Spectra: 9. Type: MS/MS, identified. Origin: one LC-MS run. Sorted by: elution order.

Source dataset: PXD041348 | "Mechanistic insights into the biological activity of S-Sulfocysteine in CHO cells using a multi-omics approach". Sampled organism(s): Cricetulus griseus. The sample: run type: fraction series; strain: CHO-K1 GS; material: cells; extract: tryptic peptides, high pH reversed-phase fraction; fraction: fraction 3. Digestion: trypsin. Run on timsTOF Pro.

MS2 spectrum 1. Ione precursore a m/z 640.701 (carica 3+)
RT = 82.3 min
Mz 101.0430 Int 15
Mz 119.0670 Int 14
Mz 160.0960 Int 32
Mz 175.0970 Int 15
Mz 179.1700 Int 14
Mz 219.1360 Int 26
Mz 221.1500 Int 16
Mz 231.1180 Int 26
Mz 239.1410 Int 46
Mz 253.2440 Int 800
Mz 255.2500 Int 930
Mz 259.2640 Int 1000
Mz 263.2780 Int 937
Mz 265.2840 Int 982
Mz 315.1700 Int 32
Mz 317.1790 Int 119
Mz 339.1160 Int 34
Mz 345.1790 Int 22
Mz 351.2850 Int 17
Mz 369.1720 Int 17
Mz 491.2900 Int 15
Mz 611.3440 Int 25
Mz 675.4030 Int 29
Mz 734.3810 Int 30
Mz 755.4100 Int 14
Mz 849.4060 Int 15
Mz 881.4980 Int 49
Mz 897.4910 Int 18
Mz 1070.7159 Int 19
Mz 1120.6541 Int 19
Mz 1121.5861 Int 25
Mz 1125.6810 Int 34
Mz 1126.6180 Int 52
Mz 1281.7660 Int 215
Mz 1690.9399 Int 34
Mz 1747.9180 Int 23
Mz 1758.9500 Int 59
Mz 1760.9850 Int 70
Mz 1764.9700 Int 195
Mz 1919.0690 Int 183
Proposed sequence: (tmtpro)-WQDDMGK(tmtpro)K(tmtpro) (probable)
PTMs: a TMTpro tag on the N-terminus, a TMTpro tag on K7 and a TMTpro tag on K8 | Elemental formula: C67[13C]21H141N15[15N]6O23S | Matched intensity: 1% | Species: Cricetulus griseus | Observed mass: 1919.081 Da
Interpreted peaks:
b(1)	491.29
b(3)	734.38
b(4)	849.41

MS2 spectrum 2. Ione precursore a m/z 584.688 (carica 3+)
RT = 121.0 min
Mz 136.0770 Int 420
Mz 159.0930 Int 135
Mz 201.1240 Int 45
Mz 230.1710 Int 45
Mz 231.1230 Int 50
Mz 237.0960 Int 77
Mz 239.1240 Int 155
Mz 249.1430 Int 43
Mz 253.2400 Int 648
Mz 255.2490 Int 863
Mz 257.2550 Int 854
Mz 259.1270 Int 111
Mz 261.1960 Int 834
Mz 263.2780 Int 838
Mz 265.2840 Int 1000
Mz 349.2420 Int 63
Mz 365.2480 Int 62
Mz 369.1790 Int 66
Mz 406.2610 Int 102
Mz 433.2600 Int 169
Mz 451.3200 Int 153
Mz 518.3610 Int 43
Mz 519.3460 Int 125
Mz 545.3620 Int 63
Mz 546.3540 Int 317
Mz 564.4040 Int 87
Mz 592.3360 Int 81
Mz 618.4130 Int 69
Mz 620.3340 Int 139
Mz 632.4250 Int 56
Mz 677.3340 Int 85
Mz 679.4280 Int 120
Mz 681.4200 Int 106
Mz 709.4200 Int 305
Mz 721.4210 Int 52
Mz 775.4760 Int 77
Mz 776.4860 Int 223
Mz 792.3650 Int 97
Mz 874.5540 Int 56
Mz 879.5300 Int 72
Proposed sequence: (tmtpro)-QIYIGPPDIK(tmtpro) (secure)
PTMs: a TMTpro tag on the N-terminus and a TMTpro tag on K10 | Elemental formula: C70[13C]14H136N14[15N]4O21 | Matched intensity: 21% | Observed mass: 1751.042 Da
Interpreted peaks:
immonium Y	136.08
y(1)	451.32
a(2)	518.36
b(2)	546.35
y(2)	564.40
y(3)	679.43
a(3)	681.42
b(3)	709.42
y(4)	776.49
b(5)	879.53

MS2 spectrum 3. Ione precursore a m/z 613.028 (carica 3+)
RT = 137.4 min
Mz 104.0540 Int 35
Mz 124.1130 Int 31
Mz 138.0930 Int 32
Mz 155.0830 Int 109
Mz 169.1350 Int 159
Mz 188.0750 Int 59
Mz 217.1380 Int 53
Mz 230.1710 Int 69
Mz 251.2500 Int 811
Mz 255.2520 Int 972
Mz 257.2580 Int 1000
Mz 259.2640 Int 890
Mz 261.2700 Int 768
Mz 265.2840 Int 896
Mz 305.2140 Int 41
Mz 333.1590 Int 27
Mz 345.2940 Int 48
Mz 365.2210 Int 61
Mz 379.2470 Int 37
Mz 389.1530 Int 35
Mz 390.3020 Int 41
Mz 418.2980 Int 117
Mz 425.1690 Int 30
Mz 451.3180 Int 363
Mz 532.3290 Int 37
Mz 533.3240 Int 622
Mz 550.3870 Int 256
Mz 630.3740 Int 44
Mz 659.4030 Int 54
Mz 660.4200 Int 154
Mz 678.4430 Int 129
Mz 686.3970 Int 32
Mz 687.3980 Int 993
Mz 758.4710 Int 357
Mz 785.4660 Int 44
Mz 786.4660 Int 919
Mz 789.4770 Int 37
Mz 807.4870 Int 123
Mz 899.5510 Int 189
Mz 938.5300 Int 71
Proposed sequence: (tmtpro)-LDPGVIMEQVK(tmtpro) (secure)
PTMs: a TMTpro tag on the N-terminus and a TMTpro tag on K11 | Elemental formula: C70[13C]14H143N15[15N]4O23S | Matched intensity: 41% | Species: Cricetulus griseus | Observed mass: 1836.062 Da
Interpreted peaks:
immonium M	104.05
cleaved tag	305.21
a(1)	390.30
b(1)	418.30
y(1)	451.32
b(2)	533.32
y(2)	550.39
b(3)	630.37
a(4)	659.40
y(3)	678.44
b(4)	687.40
a(5)	758.47
b(5)	786.47
y(4)-H2O	789.48
y(4)	807.49
b(6)	899.55
y(5)	938.53

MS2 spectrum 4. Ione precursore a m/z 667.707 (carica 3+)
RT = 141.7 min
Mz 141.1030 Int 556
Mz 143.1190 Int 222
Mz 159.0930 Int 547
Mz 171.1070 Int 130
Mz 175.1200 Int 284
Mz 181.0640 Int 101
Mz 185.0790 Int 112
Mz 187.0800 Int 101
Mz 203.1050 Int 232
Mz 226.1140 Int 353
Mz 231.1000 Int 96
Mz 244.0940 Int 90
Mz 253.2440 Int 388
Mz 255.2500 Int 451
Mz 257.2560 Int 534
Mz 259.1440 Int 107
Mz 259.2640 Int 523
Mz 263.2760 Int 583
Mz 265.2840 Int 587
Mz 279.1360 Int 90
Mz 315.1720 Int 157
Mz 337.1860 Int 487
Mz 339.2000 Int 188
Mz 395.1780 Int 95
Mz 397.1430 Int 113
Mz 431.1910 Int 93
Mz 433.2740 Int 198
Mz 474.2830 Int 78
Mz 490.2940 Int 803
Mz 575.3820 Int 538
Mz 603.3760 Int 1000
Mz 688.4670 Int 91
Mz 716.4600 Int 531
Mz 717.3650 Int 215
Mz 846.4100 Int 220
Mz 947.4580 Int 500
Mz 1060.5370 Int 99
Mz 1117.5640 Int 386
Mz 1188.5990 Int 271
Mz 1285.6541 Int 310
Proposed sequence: (tmtpro)-QGIIPAGLTENELWR (secure)
PTMs: a TMTpro tag on the N-terminus | Elemental formula: C84[13C]7H146N22[15N]2O26 | Matched intensity: 51% | Observed mass: 2000.099 Da
Interpreted peaks:
immonium W	159.09
y(1)	175.12
int. EN	244.09
int. IPAG	339.20
b(1)	433.27
y(3)	474.28
b(2)	490.29
a(3)	575.38
b(3)	603.38
a(4)	688.47
b(4)	716.46
y(5)	717.37
y(6)	846.41
y(7)	947.46
y(8)	1060.54
y(9)	1117.56
y(10)	1188.60
y(11)	1285.65

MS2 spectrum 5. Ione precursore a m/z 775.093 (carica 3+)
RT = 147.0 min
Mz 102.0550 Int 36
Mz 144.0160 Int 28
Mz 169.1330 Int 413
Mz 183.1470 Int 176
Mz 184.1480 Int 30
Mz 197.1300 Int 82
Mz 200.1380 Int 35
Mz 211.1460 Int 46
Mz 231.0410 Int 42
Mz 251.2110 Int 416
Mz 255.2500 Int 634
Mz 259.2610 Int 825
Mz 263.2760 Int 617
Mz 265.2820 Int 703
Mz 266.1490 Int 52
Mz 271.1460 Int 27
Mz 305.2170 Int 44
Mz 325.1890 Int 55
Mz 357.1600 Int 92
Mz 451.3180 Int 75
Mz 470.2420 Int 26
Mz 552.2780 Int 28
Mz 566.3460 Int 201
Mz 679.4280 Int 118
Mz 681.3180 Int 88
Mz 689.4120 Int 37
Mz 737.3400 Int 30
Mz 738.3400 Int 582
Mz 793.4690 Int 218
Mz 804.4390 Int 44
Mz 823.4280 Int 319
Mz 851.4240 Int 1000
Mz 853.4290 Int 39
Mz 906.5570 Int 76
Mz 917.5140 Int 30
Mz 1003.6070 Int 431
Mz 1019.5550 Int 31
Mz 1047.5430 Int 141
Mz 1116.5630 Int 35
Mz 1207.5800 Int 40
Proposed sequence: (tmtpro)-SC(cam)EGIPVC(cam)LPLNLDK(tmtpro) (secure)
PTMs: a TMTpro tag on the N-terminus, carbamidomethylation on C2, carbamidomethylation on C8 and a TMTpro tag on K15 | Elemental formula: C89[13C]14H173N21[15N]4O30S2 | Matched intensity: 45% | Observed mass: 2322.257 Da
Interpreted peaks:
immonium E	102.06
int. PLN	325.19
int. PVC(cam)	357.16
y(1)	451.32
int. IPVC(cam)	470.24
b(2)	552.28
y(2)	566.35
y(3)	679.43
b(3)	681.32
b(4)	738.34
y(4)	793.47
a(5)	823.43
b(5)	851.42
y(5)	906.56
y(6)	1003.61
a(7)	1019.56
b(7)	1047.54
b(8)	1207.58

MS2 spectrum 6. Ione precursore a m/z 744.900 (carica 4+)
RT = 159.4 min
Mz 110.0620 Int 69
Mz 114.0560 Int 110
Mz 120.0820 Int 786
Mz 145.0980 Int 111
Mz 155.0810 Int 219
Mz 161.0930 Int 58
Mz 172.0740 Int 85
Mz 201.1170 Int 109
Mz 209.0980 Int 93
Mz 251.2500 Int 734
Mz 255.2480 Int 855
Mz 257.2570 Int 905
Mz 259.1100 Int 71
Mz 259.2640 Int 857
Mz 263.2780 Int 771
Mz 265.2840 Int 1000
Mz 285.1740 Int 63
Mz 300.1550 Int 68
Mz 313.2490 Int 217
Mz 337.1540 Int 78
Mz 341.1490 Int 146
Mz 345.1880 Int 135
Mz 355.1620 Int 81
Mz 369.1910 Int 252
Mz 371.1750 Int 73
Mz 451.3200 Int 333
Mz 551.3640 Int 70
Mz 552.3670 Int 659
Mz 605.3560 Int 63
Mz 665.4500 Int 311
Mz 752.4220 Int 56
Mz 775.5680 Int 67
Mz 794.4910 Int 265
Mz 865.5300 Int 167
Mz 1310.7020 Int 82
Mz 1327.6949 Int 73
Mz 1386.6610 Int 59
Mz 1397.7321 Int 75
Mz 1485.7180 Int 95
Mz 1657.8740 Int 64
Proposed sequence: (ac)-AATSQGNFDGK(tmtpro)FEALDLAELTK(tmtpro) (probable)
PTMs: acetylation on the N-terminus, a TMTpro tag on K11 and a TMTpro tag on K22 | Elemental formula: C120[13C]14H212N28[15N]4O43 | Matched intensity: 28% | Species: Cricetulus griseus | Observed mass: 2975.571 Da
Interpreted peaks:
b(1)	114.06
immonium F	120.08
int. ALD	300.16
b(4)-H2O	355.16
y(1)	451.32
y(2)	552.37
int. DGK(tmtpro)	605.36
y(3)	665.45
int. FDGK(tmtpro)	752.42
y(4)	794.49
y(5)	865.53

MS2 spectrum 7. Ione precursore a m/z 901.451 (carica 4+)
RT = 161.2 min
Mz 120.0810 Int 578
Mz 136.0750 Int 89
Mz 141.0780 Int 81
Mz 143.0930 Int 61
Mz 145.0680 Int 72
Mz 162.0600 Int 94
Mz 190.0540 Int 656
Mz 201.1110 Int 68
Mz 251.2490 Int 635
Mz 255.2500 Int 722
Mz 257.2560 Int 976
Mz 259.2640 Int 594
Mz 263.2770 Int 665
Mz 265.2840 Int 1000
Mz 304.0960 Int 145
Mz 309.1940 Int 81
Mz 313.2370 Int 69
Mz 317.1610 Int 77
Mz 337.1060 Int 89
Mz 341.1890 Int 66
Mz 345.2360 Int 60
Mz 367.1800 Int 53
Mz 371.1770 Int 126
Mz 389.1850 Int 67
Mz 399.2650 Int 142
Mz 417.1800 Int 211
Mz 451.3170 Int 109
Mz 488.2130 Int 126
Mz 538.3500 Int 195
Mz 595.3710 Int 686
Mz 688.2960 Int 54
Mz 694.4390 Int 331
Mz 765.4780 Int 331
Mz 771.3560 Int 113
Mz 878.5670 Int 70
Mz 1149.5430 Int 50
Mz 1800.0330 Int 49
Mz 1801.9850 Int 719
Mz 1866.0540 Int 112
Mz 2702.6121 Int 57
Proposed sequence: (ac)-M(ox)NLASQSGEAGAGQLLFANFNQDNTSLAVGSK(tmtpro) (probable)
PTMs: acetylation on the N-terminus, oxidation on M1 and a TMTpro tag on K32 | Elemental formula: C147[13C]7H245N41[15N]2O54S | Matched intensity: 34% | Species: Cricetulus griseus | Observed mass: 3601.775 Da
Interpreted peaks:
immonium F	120.08
a(1)	162.06
b(1)	190.05
b(2)	304.10
a(3)	389.19
b(3)	417.18
y(1)	451.32
b(4)	488.21
y(2)	538.35
y(3)	595.37
y(4)	694.44
y(5)	765.48
y(6)	878.57

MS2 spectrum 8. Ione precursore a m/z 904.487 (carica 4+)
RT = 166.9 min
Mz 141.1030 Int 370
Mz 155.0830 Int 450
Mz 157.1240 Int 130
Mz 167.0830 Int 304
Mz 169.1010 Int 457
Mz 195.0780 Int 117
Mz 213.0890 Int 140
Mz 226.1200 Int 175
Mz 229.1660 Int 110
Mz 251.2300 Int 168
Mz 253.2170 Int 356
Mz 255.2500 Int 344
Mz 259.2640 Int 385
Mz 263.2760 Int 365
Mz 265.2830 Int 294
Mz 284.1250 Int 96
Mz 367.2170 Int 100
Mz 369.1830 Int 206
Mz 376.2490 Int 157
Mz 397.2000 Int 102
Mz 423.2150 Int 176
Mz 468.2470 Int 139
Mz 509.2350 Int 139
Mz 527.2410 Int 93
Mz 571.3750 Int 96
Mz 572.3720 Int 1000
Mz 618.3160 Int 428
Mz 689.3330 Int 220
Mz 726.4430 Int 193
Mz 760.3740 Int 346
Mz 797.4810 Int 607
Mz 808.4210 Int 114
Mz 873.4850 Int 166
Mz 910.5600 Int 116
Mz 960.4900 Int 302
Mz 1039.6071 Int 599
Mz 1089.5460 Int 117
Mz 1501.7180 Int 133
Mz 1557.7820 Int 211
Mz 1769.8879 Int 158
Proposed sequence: (tmtpro)-APVPGALEPDAAATPAIPNPASLTQSLAAVC(cam)SPR (probable)
PTMs: a TMTpro tag on the N-terminus and carbamidomethylation on C31 | Elemental formula: C152[13C]7H261N41[15N]2O50S | Matched intensity: 39% | Species: Cricetulus griseus | Observed mass: 3613.919 Da
Interpreted peaks:
int. PDA	284.13
b(1)	376.25
int. PDAAAT	527.24
b(3)	572.37
y(6)	689.33
b(5)	726.44
y(7)	760.37
b(6)	797.48
b(7)	910.56
y(9)	960.49
b(8)	1039.61
y(15)	1557.78

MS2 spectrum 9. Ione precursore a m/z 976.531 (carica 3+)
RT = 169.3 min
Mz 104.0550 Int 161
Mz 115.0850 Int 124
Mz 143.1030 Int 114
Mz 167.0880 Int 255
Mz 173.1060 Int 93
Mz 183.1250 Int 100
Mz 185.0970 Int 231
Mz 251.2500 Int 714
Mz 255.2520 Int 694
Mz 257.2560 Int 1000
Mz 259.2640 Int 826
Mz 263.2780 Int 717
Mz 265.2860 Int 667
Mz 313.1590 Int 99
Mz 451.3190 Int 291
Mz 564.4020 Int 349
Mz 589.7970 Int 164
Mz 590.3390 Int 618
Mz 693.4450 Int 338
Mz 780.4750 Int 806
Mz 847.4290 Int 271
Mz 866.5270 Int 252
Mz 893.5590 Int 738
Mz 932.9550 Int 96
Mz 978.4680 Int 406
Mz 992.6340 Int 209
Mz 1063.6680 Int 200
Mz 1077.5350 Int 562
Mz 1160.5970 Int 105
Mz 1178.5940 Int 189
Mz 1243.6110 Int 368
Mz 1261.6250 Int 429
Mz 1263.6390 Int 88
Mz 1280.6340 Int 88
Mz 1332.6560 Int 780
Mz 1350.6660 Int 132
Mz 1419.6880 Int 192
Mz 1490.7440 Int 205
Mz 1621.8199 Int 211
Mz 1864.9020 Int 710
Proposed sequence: (tmtpro)-GEVPC(cam)MVTTASALNEAVLSELK(tmtpro) (secure)
PTMs: a TMTpro tag on the N-terminus, carbamidomethylation on C5 and a TMTpro tag on K22 | Elemental formula: C114[13C]14H217N27[15N]4O41S2 | Matched intensity: 51% | Observed mass: 2926.571 Da
Interpreted peaks:
y(1)	451.32
y(2)	564.40
b(3)	590.34
y(3)	693.45
y(4)	780.48
b(5)	847.43
y(5)	893.56
b(6)	978.47
y(6)	992.63
y(7)	1063.67
b(7)	1077.54
b(8)	1178.59
b(9)-H2O	1261.63
b(10)-H2O	1332.66
b(10)	1350.67
b(11)-H2O	1419.69
b(13)	1621.82
b(15)	1864.90